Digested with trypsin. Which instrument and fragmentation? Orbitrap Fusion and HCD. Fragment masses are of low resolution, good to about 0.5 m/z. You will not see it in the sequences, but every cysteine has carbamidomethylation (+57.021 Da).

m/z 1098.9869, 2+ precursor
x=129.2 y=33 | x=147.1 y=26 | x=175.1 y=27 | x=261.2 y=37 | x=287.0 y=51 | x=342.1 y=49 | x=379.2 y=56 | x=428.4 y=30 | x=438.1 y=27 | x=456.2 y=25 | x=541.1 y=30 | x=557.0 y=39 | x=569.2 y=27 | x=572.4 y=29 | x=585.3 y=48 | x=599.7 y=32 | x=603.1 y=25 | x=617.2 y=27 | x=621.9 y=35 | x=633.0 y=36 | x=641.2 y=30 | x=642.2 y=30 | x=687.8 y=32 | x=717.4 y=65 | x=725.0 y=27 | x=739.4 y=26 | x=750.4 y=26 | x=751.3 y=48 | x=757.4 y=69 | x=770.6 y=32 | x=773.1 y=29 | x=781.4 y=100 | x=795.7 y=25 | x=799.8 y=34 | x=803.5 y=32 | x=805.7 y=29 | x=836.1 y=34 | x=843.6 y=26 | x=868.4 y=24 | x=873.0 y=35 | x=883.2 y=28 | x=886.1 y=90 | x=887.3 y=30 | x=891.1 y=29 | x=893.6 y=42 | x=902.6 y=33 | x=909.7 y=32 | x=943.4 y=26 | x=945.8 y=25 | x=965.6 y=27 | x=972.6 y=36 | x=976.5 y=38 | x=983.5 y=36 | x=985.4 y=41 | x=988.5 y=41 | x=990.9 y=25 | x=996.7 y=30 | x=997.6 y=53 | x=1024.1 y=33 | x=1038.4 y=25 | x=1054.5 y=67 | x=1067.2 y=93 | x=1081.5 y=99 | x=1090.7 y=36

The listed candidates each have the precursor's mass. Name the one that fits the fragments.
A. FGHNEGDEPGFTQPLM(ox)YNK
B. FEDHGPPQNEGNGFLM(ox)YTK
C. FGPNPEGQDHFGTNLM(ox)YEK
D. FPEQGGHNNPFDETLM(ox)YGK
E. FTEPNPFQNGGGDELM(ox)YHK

A - FGHNEGDEPGFTQPLM(ox)YNK. Matched b and y ions per candidate: 12 for A, 3 for B, 4 for C, 4 for D and 2 for E.

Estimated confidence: 99%
Peak labels: 129.2 (y1-H2O), 147.1 (y1), 261.2 (y2), 342.1 (b3), 438.1 (b4-H2O), 456.2 (b4), 585.3 (b5), 739.4 (b7-H2O), 757.4 (b7), 781.4 (y6), 868.4 (b8-H2O), 909.7 (y7), 983.5 (b9)